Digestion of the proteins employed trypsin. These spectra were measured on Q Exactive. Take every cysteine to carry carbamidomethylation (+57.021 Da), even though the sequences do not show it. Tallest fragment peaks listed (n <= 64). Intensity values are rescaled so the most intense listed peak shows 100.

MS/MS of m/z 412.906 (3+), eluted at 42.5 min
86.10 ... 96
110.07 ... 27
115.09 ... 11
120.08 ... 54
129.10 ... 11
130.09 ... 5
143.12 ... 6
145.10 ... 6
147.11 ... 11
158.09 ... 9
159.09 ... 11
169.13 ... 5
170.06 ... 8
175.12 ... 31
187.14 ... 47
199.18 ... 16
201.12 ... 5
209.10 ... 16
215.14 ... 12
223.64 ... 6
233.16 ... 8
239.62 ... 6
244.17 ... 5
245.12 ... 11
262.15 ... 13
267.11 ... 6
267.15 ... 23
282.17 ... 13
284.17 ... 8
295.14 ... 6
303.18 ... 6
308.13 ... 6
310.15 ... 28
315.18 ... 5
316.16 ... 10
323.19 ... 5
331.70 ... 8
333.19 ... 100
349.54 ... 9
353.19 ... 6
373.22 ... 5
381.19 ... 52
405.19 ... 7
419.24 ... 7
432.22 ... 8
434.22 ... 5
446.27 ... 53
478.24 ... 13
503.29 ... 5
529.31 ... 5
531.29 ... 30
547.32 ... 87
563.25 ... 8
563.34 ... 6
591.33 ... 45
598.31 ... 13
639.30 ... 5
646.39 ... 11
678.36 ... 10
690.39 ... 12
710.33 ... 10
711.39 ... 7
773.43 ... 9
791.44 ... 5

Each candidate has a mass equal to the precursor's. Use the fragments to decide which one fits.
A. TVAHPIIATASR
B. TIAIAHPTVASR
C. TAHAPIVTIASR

C: TAHAPIVTIASR. The matched b and y ions number 4 for A, 4 for B and 14 for C.

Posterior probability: 99%
Labelled peaks:
imm L/I: 86.10
imm H: 110.07
a2: 145.10
y1-NH3: 158.09
y1: 175.12
TI-CO internal: 187.14
VT internal: 201.12
AH internal: 209.10
TI internal: 215.14
y4 2+: 223.64
b5 2+: 239.62
y2-NH3: 245.12
y2: 262.15
b3: 310.15
y3-H2O: 315.18
y3-NH3: 316.16
y3: 333.19
a4: 353.19
b4: 381.19
HAPI internal: 419.24
y4: 446.27
b5: 478.24
y5-H2O: 529.31
y5: 547.32
b6: 591.33
y6: 646.39
b7: 690.39
b8-H2O: 773.43
b8: 791.44